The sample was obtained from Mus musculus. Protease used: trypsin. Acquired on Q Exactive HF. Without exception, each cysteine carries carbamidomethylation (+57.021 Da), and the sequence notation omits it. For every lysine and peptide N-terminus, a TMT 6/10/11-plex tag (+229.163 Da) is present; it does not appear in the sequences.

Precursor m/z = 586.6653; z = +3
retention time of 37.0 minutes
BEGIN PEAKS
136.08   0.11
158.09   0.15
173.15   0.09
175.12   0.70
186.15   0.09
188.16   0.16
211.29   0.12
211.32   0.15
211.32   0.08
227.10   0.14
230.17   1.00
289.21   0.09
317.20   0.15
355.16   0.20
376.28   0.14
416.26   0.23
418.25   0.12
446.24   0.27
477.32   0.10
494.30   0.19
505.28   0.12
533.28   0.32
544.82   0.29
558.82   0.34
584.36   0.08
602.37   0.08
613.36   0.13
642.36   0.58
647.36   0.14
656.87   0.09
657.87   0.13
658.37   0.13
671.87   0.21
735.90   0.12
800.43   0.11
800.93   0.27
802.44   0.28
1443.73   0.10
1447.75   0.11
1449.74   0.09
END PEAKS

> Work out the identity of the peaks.
tag ion (230.17), y1 (175.12), y5 (642.36), b6++ (558.82), b3 (533.28), b2 (446.24), y3 (416.26), b8++ (671.87), int(PEQ) (355.16), b5++ (494.30), y1-NH3 (158.09), b1 (317.20), int(EP) (227.10), y8++ (613.36), a3 (505.28), b9++ (735.90), a2 (418.25), a1 (289.21), y9++ (656.87), int(PKE) (584.36)

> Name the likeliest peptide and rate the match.
* SESPKEPEQLR (near certain, 99%)

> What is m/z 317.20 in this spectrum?
m/z 317.20 = b1; the first residue (S), charge 1+.

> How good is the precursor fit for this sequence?
The theoretical m/z is 586.6648, which gives an error of +0.9 ppm.

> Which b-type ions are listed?
b1, b2, b3, b5, b6, b8 and b9.